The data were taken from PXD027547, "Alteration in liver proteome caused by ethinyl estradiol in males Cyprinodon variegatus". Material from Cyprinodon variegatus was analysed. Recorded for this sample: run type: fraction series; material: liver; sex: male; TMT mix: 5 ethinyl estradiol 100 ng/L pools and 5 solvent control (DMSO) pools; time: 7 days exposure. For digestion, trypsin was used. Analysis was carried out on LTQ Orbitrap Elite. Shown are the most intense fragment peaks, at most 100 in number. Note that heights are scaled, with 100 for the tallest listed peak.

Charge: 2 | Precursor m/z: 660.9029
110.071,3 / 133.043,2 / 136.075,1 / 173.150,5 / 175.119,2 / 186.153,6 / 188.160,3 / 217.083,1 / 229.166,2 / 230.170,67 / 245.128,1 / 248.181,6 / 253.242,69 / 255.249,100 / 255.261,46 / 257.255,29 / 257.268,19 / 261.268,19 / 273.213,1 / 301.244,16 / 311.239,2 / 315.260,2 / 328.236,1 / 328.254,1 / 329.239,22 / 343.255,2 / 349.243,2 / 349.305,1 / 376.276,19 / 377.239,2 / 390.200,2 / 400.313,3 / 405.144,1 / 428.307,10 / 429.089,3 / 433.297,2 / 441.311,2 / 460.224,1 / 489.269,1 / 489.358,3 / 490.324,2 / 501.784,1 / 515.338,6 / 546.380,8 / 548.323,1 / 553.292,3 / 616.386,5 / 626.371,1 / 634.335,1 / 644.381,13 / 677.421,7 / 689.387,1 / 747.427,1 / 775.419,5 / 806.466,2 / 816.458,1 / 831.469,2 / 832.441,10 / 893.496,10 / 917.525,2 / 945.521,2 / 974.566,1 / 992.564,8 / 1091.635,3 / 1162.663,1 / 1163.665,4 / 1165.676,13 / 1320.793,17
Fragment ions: 230.170 tag ion; 301.244 a1; 329.239 b1; 376.276 y1; 400.313 a2; 405.144 internal-SEMG; 428.307 b2; 489.358 y2; 515.338 b3; 546.380 y3; 616.386 a4; 626.371 b4-H2O; 644.381 b4; 677.421 y4; 747.427 a5; 775.419 b5; 806.466 y5; 832.441 b6; 893.496 y6; 945.521 b7; 992.564 y7; 1320.793 p
Peptide call: [TMT6plex]-VVSEMGIK[TMT6plex]
Reliability: high, 99%
Other possibilities: none in contention
Modified residues: a TMT 6/10/11-plex tag on the N-terminus and a TMT 6/10/11-plex tag on K8; Intensity explained: 39%; From protein: Medium-chain acyl-CoA ligase ACSF2, mitochondrial (A0A3Q2E2I4); Protein positions: 390-397; Neutral mass: 1319.791 Da; Order not fixed by the main ion series: none